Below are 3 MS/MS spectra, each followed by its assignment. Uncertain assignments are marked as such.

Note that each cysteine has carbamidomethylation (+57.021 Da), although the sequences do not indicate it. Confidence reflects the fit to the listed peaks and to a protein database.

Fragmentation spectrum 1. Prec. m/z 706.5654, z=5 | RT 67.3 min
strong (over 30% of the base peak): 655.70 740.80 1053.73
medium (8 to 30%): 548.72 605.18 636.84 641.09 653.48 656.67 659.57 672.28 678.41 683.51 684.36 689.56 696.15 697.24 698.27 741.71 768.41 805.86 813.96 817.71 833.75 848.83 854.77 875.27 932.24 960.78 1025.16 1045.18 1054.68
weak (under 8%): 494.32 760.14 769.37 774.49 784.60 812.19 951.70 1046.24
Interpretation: FAHTNVESLVKEYDDNGEGITIFRPLHLANK as its M+1 isotope
Probability correct: 85%
Modified residues: none | Theoretical neutral mass: 3526.7845 Da | Intensity explained: 47% | Neutral mass: 3527.791 Da (M+1 peak)
Annotation: 655.70 (y11^2) | 740.80 (b20^3 or y13^2) | 1053.73 (b19^2) | 678.41 (b12^2 or y6-NH3) | 960.78 (b17^2) | 932.24 (b16^2) | 1025.16 (b18^2) | 875.27 (b15^2) | 833.75 (y15^2) | 817.71 (b14^2) | 760.14 (b13^2) | 774.49 (y7-H2O) | 951.70 (b17-H2O^2)

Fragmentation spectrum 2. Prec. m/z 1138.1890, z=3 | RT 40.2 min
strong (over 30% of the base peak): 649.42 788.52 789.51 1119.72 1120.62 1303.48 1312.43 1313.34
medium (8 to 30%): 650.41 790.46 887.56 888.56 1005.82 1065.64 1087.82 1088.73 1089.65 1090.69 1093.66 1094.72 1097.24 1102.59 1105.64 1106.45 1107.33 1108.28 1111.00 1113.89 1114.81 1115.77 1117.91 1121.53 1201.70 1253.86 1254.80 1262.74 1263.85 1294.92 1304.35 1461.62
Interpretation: SEMENQEQIEESKEQESSSGGSLVPTVQESK as its M+2 isotope
Probability correct: 60%
Neutral mass: 3411.545 Da (M+2 peak)
Annotation: 788.52 (y7) | 1312.43 (b24^2) | 789.51 (y7 iso1) | 1105.64 (b19^2) | 887.56 (y8) | 1262.74 (b23^2) | 888.56 (y8 iso1) | 1201.70 (y12) | 1087.82 (y10) | 1065.64 (y29^3)

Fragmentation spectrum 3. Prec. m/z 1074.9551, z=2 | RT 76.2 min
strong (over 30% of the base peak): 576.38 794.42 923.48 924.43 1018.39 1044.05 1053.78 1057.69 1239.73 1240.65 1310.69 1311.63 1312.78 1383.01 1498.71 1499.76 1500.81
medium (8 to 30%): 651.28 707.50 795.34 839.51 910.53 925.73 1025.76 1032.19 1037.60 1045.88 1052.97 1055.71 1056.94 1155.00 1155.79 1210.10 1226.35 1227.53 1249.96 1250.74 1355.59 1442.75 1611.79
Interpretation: N[+0.9840]GSYDIGMACGVESMSLSNR
Probability correct: 75%
Neutral mass: 2147.896 Da
Annotation: 1498.71 (y14) | 1499.76 (y14 iso1) | 1310.69 (y12) | 1239.73 (y11) | 923.48 (y8) | 576.38 (y5) | 794.42 (y7) | 1240.65 (y11 iso1) | 924.43 (y8 iso1) | 1611.79 (y15) | 839.51 (b8) | 651.28 (b6) | 1355.59 (b13) | 910.53 (b9) | 707.50 (y6) | 795.34 (y7 iso1) | 1442.75 (b14)

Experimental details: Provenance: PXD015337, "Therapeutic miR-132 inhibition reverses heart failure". Source species: Rattus norvegicus. Neonatal rat cardiomyocytes were transfected with pre-miR-132 or a negative control miRNA to study how miR-132 overexpression changes the membrane proteome. The proteomic data support a larger study of antimiR-132 as a heart failure therapy. Proteolysis: trypsin. Tandem mass spectra were obtained on Orbitrap Fusion Lumos. Fragments were measured at unit resolution, so match them within 0.5 m/z.